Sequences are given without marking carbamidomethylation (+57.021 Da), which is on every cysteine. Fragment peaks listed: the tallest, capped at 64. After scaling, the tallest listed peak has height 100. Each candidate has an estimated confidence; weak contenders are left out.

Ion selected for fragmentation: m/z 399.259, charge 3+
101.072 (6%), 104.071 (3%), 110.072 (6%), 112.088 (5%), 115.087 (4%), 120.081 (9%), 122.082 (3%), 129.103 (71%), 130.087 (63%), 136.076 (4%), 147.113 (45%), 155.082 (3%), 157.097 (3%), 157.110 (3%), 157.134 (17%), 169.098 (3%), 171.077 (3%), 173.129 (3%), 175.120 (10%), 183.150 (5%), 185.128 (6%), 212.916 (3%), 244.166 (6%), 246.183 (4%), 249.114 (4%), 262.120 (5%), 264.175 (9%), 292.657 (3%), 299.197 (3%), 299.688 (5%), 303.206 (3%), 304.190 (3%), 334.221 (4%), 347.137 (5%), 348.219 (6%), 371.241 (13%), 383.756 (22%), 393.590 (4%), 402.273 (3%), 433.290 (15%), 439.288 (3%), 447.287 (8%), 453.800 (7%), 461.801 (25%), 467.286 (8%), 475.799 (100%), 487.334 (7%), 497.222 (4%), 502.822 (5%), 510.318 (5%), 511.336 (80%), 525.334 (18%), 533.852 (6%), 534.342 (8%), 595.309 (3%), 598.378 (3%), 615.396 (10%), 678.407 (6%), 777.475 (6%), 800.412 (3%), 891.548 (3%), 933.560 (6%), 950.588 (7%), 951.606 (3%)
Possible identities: {"RTLRPAVVGVK": "99%"}
Mods: none | Chemical formula: C53H98N18O13 | Monoisotopic mass: 1194.7561 Da | Bond coverage: 7 of 10 | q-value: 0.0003 | Measured neutral mass: 1194.755 Da | Residues whose order the peaks leave open: R1-L3, P5-A6
Interpreted peaks:
m/z 112.09: R-NH3 immonium
m/z 129.10: y1-H2O
m/z 130.09: y1-NH3
m/z 147.11: y1
m/z 157.10: VG internal
m/z 169.10: PA internal
m/z 246.18: y2
m/z 264.18: b4^2
m/z 303.21: y3
m/z 304.19: b5-NH3^2
m/z 348.22: b6^2
m/z 371.24: b3
m/z 402.27: y4
m/z 447.29: b8^2
m/z 467.29: b9-NH3^2
m/z 475.80: b9^2
m/z 510.32: b4-NH3
m/z 511.34: y10-H2O^2
m/z 525.33: b10^2
m/z 678.41: b6-NH3
m/z 777.48: b7-NH3
m/z 933.56: b9-NH3
m/z 950.59: b9

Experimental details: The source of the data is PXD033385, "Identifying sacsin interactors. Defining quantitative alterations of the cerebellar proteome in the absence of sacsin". The study's record names Homo sapiens and Mus musculus. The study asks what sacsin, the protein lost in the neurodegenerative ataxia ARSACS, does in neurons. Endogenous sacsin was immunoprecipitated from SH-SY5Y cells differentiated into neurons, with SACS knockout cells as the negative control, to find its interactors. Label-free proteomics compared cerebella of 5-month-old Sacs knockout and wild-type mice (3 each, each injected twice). The sample: strain: SH-SY5Y; material: SH-SY5Y cells differentiated into neurons; genotype: wild type; treatment: anti-sacsin immunoprecipitation; extract: sacsin immunoprecipitation eluate; method: Q Exactive HF. Proteins were cut into peptides with trypsin. Fragmentation by HCD.